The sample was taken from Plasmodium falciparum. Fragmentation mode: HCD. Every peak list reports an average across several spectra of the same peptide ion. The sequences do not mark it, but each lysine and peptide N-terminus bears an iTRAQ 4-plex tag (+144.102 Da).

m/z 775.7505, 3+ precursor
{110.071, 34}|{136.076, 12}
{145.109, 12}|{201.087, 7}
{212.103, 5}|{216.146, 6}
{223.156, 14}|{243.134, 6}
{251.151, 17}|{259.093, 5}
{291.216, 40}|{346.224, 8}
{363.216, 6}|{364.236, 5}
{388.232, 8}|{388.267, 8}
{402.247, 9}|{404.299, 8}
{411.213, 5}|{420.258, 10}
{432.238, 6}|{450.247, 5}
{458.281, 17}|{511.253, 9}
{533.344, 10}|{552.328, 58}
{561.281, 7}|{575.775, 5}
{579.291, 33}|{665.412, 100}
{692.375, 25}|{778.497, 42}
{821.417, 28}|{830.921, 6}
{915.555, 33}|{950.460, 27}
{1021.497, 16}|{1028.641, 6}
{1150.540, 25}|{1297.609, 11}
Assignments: H immonium (110.071), cleaved tag (145.109), internal-EA (201.087), b1 (216.146), internal-IH-CO (223.156), internal-EL (243.134), internal-IH (251.151), internal-EE (259.093), y1 (291.216), b2 (363.216), internal-IHI (364.236), y2-NH3 (388.232), b3-H2O (432.238), b3 (450.247), y6++ (458.281), y3 (552.328), b4-H2O (561.281), b4 (579.291), y4 (665.412), b5 (692.375), y5 (778.497), b6 (821.417), b13++ (830.921), y6 (915.555), b7 (950.460), b8 (1021.497), y7 (1028.641), b9 (1150.540), b10 (1297.609)
Best match: AFSELEEAEFIHILFNK
Chance of being right: 99%
Elemental formula: C104[13C]6H165N23[15N]2O30
Cleavages seen: 15 of 16
Order not shown by the fragments: F15-N16